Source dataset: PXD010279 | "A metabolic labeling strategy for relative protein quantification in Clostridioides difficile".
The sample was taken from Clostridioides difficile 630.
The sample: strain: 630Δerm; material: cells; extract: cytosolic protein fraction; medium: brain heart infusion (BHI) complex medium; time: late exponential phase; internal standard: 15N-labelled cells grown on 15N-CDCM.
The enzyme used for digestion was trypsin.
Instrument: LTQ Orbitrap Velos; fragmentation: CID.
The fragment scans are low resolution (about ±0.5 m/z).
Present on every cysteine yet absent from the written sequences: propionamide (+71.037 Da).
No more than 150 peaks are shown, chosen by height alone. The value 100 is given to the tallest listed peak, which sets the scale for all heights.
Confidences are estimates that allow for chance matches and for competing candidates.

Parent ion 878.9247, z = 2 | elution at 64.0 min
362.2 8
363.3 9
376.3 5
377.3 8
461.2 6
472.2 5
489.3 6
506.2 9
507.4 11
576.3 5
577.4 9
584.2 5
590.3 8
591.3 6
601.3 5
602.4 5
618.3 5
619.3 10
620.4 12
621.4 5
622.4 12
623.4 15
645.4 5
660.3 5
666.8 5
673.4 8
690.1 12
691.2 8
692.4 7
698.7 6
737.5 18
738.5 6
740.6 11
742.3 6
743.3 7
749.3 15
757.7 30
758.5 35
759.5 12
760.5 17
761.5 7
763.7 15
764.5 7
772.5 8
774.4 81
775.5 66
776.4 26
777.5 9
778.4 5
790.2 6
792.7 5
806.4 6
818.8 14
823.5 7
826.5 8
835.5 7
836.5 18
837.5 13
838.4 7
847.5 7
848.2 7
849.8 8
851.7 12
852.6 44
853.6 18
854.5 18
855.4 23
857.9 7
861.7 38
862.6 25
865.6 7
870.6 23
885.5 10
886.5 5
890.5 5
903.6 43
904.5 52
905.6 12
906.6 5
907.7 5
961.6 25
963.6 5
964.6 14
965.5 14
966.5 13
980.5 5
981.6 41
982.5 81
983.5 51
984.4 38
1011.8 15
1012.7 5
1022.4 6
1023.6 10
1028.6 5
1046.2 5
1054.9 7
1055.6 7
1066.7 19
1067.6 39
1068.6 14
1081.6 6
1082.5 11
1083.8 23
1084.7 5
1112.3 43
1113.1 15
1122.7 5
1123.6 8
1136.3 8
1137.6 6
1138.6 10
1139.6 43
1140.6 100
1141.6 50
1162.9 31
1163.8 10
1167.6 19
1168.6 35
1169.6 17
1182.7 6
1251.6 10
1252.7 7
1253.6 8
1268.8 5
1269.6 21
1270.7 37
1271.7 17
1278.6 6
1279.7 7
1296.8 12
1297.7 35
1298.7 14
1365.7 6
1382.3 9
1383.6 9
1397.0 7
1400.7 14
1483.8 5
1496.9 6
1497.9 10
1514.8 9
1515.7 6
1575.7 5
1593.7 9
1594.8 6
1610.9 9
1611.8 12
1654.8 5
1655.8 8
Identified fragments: 576.3: y6; 774.4: y8; 903.6: y9; 1066.7: y10; 1167.6: y11; 1296.8: y12; 362.2: b3; 461.2: b4; 590.3: b5; 1610.9: b15; 660.3: y7-NH3; 885.5: y9-H2O; 1278.6: y12-H2O; 1279.7: y12-NH3; 673.4: b6-H2O; 836.5: b7-H2O; 965.5: b8-H2O; 826.5: a7
Ranking:
1) VDFVETYEPTGPFGAK (prob. 90%)
Chemical formula: C82H117N17O26; Intensity explained: 13%; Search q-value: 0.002; Organism: Clostridioides difficile